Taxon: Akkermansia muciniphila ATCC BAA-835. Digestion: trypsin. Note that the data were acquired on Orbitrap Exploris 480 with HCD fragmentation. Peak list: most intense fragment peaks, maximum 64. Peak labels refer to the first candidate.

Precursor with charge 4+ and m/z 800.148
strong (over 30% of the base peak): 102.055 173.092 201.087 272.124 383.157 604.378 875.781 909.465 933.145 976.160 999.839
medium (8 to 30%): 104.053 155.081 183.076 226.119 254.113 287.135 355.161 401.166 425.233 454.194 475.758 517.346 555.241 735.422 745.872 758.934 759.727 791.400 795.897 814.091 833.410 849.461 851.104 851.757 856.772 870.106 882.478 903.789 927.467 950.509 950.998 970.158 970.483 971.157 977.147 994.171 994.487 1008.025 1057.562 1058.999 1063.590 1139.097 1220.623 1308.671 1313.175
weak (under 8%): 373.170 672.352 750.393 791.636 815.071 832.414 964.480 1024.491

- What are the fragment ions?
  a1 102.06; M immonium 104.05; a2 173.09; b2-H2O 183.08; b2 201.09; b3-H2O 254.11; b3 272.12; internal TGQ 287.14; a4 373.17; b4-H2O 383.16; b4 401.17; y7++ 425.23; b5-H2O 454.19; y8++ 475.76; y4 517.35; b6-H2O 555.24; y5 604.38; y17+++ 672.35; y6 735.42; y19+++ 759.73; precursor-NH3++++ 795.90; y20+++ 814.09; y7 849.46; y21+++ 856.77; y22+++ 875.78; y15++ 882.48; y23+++ 909.47; y24+++ 933.15; y8 950.51; y16++ 951.00; y25+++ 976.16; y26+++ 999.84; y17++ 1008.03; y18++ 1057.56; b19-H2O++ 1059.00; y9 1063.59; y19++ 1139.10; y20++ 1220.62; y12 1308.67; y22++ 1313.18

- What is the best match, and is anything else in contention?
  EAAEATGQYYVNHRWLGGMLTNMSTIRK [99%]